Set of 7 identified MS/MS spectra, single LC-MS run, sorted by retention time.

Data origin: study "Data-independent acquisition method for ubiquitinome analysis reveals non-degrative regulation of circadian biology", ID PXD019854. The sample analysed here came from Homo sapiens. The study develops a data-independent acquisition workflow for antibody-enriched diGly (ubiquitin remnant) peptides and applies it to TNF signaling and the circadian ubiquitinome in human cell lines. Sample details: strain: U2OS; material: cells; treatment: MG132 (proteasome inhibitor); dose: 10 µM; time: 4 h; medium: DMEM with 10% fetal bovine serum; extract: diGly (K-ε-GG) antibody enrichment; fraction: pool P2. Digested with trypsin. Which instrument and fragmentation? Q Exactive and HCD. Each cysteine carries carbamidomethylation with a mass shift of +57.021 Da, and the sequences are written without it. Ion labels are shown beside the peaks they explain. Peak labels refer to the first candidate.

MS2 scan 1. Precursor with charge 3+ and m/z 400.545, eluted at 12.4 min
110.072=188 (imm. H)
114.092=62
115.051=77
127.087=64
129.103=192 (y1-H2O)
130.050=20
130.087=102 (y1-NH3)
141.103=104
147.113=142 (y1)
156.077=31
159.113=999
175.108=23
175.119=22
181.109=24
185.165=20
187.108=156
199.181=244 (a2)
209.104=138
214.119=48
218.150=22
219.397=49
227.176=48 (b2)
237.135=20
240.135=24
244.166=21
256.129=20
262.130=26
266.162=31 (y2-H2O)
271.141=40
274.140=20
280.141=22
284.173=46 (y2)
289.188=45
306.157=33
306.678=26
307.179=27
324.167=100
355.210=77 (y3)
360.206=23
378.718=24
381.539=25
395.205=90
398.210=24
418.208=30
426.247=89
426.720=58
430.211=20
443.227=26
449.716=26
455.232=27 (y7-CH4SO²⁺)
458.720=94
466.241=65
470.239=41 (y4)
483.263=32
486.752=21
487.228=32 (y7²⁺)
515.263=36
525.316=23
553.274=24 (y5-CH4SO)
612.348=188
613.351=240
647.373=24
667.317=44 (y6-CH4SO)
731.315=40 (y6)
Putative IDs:
- LLK[GG]NM[Oxidation]DAHK (99%)
Theoretical neutral mass: 1198.6128 Da; From protein: Inositol 1,4,5-trisphosphate-gated calcium channel ITPR3 (ITPR3, Q14573); Residues the ladder does not order: N4-M5

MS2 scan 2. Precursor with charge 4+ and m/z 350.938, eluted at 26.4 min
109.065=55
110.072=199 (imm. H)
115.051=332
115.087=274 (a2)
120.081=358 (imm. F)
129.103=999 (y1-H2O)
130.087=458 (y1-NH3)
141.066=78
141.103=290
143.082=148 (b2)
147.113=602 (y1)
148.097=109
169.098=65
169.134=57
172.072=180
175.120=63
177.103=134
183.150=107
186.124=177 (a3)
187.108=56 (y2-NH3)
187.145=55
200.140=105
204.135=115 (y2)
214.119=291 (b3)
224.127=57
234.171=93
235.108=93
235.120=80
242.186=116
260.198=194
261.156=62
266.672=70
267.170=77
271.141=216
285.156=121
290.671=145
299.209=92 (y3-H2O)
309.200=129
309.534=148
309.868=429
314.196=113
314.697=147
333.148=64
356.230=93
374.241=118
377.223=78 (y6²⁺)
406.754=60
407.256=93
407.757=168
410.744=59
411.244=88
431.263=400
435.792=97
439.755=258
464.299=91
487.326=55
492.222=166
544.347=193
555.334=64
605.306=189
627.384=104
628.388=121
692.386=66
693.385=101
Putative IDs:
- AAADFATHGK[GG]LGK (90%)
Theoretical neutral mass: 1399.7208 Da; From protein: [F-actin]-monooxygenase MICAL1 (MICAL1, Q8TDZ2); Residues the ladder does not order: D4-T7, H8-L11

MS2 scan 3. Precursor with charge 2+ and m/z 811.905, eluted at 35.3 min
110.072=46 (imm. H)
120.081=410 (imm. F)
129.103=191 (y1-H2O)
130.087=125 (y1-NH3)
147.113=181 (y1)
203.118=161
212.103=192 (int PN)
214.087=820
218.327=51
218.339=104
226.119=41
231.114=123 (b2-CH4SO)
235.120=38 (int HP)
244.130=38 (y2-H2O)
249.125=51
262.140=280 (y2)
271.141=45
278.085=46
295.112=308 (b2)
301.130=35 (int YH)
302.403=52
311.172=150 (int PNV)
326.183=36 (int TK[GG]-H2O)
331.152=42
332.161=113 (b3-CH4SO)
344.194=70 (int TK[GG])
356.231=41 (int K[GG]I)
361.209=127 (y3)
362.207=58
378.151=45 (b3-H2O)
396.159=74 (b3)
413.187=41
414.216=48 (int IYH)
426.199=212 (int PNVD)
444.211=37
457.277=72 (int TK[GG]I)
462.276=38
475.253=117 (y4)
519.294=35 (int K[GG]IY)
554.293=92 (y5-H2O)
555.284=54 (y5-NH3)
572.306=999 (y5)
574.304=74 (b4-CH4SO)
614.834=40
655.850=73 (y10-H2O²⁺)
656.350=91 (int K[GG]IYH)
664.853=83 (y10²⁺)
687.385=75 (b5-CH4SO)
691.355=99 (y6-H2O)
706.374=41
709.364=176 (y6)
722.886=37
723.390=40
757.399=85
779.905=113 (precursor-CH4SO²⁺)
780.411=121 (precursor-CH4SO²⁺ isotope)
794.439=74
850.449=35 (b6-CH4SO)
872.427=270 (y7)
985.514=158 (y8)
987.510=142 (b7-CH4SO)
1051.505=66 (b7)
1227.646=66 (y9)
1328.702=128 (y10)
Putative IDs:
- FM[Oxidation]TK[GG]IYHPNVDK (99%)
Theoretical neutral mass: 1621.7923 Da; Residues the ladder does not order: F1-M2

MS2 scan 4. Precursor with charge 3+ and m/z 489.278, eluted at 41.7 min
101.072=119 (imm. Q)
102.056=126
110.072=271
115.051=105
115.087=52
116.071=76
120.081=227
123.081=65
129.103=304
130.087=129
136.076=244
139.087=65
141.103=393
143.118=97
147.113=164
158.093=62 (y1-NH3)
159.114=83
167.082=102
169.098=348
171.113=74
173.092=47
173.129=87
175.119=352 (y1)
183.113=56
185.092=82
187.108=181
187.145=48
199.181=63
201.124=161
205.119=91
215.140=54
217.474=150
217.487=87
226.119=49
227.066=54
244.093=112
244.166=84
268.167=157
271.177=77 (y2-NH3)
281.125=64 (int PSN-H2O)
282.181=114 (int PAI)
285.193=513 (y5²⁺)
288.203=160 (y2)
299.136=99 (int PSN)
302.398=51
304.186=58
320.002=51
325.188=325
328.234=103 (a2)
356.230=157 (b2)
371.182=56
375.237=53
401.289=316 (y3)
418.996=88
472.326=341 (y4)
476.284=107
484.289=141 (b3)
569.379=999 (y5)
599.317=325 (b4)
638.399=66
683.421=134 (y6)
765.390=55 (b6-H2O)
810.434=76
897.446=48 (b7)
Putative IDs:
- K[GG]LQDPSNPAIIR (99%)
Theoretical neutral mass: 1464.8049 Da; Residues the ladder does not order: K1-L2, P5-S6

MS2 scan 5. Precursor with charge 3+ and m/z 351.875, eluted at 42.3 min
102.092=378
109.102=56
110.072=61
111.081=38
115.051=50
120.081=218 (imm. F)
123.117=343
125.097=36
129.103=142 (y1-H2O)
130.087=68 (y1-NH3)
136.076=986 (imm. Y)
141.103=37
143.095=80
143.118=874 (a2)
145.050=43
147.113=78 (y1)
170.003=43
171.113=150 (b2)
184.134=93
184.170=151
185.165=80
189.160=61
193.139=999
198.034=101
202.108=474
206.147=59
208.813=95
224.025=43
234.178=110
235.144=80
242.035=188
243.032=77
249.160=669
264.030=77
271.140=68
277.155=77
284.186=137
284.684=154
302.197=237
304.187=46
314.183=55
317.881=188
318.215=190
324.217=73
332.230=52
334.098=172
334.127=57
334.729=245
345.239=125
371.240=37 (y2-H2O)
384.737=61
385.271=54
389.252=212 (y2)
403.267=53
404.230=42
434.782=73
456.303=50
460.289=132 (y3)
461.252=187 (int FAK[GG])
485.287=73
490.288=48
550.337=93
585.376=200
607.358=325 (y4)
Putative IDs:
- AVYIFAK[GG]K (99%)
Theoretical neutral mass: 1052.6019 Da; Residues the ladder does not order: A1-V2, Y3-I4

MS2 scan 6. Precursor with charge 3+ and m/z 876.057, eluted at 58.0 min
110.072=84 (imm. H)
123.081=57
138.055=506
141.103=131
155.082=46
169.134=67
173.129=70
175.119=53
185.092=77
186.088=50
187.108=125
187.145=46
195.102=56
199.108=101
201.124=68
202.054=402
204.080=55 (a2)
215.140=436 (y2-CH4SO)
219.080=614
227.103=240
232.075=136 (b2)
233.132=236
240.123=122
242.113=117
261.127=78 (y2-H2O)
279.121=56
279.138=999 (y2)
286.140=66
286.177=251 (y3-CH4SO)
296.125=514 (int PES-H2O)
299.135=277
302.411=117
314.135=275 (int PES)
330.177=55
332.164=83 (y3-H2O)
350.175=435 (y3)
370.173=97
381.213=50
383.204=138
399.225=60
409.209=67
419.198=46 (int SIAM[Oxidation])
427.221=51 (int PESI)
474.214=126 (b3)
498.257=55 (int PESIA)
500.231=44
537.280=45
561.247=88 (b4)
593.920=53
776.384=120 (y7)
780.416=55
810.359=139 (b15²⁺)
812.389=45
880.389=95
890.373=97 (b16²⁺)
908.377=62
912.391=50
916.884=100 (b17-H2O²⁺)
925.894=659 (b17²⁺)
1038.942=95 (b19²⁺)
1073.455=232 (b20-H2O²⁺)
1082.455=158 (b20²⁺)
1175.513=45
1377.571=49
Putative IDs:
- ACK[GG]SSGSSSTSTHLNCAPESIAM[Oxidation]I (90%)
Theoretical neutral mass: 2625.1469 Da; From protein: Transmembrane protein 150A (TMEM150A, Q86TG1); Residues the ladder does not order: A1-C2, S5-N15, P18-E19, M23-I24

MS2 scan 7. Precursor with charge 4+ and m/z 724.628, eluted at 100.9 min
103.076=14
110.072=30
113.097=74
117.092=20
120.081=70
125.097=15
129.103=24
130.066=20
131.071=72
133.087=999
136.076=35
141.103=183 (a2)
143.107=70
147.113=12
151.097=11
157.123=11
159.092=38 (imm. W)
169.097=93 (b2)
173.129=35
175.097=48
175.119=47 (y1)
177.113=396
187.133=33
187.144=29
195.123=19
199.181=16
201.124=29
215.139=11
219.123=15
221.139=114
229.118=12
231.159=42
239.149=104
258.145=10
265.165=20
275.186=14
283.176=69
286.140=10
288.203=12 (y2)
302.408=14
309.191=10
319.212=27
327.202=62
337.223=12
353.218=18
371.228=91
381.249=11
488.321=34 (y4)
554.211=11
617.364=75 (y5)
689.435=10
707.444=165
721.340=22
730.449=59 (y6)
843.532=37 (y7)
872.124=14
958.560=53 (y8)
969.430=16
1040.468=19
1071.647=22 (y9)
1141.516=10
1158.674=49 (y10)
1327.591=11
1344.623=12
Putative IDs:
- APPEDDNREIATWK[GG]SLDLIESLLR (90%)
Theoretical neutral mass: 2894.4774 Da; From protein: CCR4-NOT transcription complex subunit 1 (CNOT1, A5YKK6); Residues the ladder does not order: A1-P2, P3-K14, S21-L22